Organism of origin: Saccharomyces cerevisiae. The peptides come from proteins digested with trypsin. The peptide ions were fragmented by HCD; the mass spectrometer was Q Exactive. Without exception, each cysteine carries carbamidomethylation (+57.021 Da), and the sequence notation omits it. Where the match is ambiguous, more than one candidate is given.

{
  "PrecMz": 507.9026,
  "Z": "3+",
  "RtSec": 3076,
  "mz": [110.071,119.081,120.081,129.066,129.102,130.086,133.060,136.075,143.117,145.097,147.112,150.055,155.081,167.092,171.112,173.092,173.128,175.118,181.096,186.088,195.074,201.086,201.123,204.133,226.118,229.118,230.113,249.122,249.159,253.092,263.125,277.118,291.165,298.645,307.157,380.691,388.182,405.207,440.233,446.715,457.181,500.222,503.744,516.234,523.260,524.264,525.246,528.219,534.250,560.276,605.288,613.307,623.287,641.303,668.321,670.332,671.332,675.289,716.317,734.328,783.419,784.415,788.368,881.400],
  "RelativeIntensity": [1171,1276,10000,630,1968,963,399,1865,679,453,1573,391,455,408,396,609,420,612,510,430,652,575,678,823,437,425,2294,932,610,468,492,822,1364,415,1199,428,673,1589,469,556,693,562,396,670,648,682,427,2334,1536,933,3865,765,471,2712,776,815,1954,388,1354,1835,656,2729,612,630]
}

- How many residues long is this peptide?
  Peptide length = 14 residues.

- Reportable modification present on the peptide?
  No.

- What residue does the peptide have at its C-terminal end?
  Lysine, i.e. K.

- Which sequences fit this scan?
  FGHDAIFEAENSGK
Est. probability: 0.99

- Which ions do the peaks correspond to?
  y1 +K at 147.112 | y2 +G at 204.133 | y3 +S at 291.165 | y4 +N at 405.207 | y5 +E at 534.250 | y6 +A at 605.288 | y7 +E at 734.328 | y8 +F at 881.400 | b4 at 457.181 | b5 +A at 528.219 | b6 +I at 641.303 | b7 +F at 788.368 | y1-H2O at 129.102 | y1-NH3 at 130.086 | y4-NH3 at 388.182 | y5-H2O at 516.234 | y7-H2O at 716.317 | b6-H2O at 623.287 | a5 at 500.222 | a6 at 613.307 | internal EA-CO at 173.092 | internal EA at 201.086 | internal FE-CO at 249.122 | internal HD at 253.092 | internal FE at 277.118 | imm(H) at 110.071 | imm(F) at 120.081

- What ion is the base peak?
  For m/z 120.081, the assignment is imm(F): the immonium ion of phenylalanine.

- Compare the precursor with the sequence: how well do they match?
  Computed m/z 507.9038, giving -2.4 ppm error.

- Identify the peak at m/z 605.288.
  It is y6 at m/z 605.288: the last 6 residues (AENSGK), charge 1+.

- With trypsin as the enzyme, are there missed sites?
  Zero missed sites.